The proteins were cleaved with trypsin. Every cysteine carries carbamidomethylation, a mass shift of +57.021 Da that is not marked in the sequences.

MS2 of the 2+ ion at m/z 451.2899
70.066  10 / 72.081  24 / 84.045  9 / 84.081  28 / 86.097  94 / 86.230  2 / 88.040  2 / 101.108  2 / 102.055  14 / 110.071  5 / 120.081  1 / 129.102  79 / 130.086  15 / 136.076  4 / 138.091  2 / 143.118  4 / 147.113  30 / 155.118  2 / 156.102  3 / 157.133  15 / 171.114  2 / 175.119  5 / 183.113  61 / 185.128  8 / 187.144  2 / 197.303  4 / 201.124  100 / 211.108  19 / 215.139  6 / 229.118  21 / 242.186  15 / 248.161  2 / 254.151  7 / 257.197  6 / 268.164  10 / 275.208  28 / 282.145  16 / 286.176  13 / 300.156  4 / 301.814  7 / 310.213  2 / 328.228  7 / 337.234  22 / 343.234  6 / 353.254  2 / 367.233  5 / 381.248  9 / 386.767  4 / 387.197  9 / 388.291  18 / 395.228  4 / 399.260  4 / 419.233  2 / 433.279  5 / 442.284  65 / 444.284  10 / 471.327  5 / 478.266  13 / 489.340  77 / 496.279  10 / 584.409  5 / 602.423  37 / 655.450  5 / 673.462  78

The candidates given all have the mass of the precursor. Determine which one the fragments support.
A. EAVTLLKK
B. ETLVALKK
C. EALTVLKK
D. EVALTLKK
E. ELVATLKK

Best fit: D
Matching the b and y ions to the spectrum gives 6 for A, 4 for B, 4 for C, 10 for D and 5 for E.

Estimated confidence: 99%
Fragment annotation: 72.08 (imm(V)), 84.05 (imm(E-18)), 84.08 (imm(K-17)), 86.10 (imm(L/I)), 101.11 (imm(K)), 102.06 (a1), 129.10 (y1-18), 130.09 (y1-17), 143.12 (internal VA-28), 147.11 (y1), 157.13 (internal AL-28), 171.11 (internal VA), 185.13 (internal AL), 187.14 (internal LT-28), 201.12 (a2), 211.11 (b2-18), 215.14 (internal LT), 229.12 (b2), 242.19 (internal LK), 257.20 (y2-18), 268.16 (internal ALT-18), 275.21 (y2), 282.15 (b3-18), 286.18 (internal ALT), 300.16 (b3), 328.23 (y6-18^2), 337.23 (y6^2), 343.23 (internal TLK), 386.77 (y7^2), 388.29 (y3), 395.23 (b4-18), 399.26 (internal ALTL), 442.28 (prec-18^2), 471.33 (y4-18), 489.34 (y4), 496.28 (b5-18), 584.41 (y5-18), 602.42 (y5), 655.45 (y6-18), 673.46 (y6)